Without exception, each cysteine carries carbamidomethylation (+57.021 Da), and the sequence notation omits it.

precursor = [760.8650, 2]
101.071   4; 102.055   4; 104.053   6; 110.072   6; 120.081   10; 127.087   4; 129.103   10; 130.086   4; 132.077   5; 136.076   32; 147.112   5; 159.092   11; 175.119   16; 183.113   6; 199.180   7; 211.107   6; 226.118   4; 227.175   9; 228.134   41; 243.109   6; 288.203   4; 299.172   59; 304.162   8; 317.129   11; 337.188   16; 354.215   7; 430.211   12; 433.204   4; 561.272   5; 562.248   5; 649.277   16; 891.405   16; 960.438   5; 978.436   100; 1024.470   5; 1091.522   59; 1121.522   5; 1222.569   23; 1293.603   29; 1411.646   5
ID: INAMISELSEEER - confident
Mods: none
Formula: C62H105N17O25S
Theoretical neutral mass: 1519.7188 Da
Precursor mass error: -2.2 ppm
Share of listed intensity explained: 70%
Backbone bonds with an ion: 10 of 12
Species: Trypanosoma brucei
Residues whose order the peaks leave open: I1-N2, E7-L8
Peak annotations:
102.055: imm. E
104.053: imm. M
175.119: y1
211.107: b2-NH3
228.134: b2
299.172: b3
304.162: y2
317.129: int NAM
430.211: b4
433.204: y3
562.248: y4
649.277: y5
891.405: y7
978.436: y8
1091.522: y9
1222.569: y10
1293.603: y11

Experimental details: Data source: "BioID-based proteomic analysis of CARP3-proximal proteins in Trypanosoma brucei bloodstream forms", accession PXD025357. Species of origin: Trypanosoma brucei. Proteins were cut into peptides with trypsin. These spectra were measured on Q Exactive. Note that fragments of known charge are reported as if singly charged.